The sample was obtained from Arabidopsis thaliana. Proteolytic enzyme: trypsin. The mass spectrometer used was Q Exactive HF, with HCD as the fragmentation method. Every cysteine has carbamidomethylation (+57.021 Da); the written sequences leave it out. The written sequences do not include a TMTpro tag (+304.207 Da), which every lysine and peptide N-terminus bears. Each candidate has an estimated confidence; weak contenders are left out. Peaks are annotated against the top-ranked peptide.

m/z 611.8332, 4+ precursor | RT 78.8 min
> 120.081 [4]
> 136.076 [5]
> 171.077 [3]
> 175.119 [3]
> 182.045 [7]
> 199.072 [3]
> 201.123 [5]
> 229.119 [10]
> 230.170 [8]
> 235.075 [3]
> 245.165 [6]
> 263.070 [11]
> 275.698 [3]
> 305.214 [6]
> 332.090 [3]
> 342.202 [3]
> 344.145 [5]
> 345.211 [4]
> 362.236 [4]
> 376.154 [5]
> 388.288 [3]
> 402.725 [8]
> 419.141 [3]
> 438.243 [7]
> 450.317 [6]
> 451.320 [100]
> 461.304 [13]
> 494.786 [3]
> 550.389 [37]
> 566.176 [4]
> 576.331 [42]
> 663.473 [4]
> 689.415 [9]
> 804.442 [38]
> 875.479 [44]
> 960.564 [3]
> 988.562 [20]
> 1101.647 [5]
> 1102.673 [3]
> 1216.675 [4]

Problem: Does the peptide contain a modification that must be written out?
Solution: Yes. What should be reported: oxidation on M10.

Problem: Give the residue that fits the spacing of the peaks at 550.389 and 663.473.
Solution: The gap equals 113.084 and corresponds to leucine or isoleucine (L/I), which has a residue mass of 113.084.

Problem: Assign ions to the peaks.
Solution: 451.320 y1+ +K; 550.389 y2+ +V; 275.698 y2++; 663.473 y3+ +L; 362.236 b1+ +G; 461.304 b2+ +V; 576.331 b3+ +D; 689.415 b4+ +L; 804.442 b5+ +D; 875.479 b6+ +A; 988.562 b7+ +L; 1101.647 b8+ +L; 1216.675 b9+ +D; 960.564 a7+; 201.123 int DL-CO; 229.119 int DL; 235.075 int M[Oxidation]S; 263.070 int DM[Oxidation]; 342.202 int LLD; 344.145 int DLD; 376.154 int LDM[Oxidation]; 419.141 int STDD; 305.214 cleaved tag

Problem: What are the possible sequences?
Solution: GVDLDALLDM[Oxidation]STDDLVK (prob. 99%)